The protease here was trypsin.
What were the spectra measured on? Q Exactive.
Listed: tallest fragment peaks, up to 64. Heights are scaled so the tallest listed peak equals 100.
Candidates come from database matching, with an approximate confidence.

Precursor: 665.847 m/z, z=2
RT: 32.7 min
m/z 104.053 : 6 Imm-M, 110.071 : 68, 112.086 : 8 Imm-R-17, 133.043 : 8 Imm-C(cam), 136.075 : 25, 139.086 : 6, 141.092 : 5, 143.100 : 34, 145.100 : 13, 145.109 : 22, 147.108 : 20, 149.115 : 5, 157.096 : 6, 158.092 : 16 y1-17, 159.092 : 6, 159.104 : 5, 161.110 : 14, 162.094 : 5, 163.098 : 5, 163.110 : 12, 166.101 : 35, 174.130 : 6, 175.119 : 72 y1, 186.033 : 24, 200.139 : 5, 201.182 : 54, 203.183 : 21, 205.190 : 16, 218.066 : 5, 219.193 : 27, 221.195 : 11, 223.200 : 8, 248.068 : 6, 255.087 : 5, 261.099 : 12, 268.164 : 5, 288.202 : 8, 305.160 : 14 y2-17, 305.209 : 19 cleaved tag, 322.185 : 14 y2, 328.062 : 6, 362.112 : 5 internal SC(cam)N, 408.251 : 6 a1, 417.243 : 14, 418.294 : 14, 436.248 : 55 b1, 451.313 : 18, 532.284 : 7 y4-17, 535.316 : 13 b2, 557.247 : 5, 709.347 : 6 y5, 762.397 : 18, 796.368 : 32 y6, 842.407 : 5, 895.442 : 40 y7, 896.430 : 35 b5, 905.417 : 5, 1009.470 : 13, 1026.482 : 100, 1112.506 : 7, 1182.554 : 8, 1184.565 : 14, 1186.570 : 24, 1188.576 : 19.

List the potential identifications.
(itraq8)-MVSC(cam)NIFR
Posterior probability: 98%
Lower-ranked matches: none close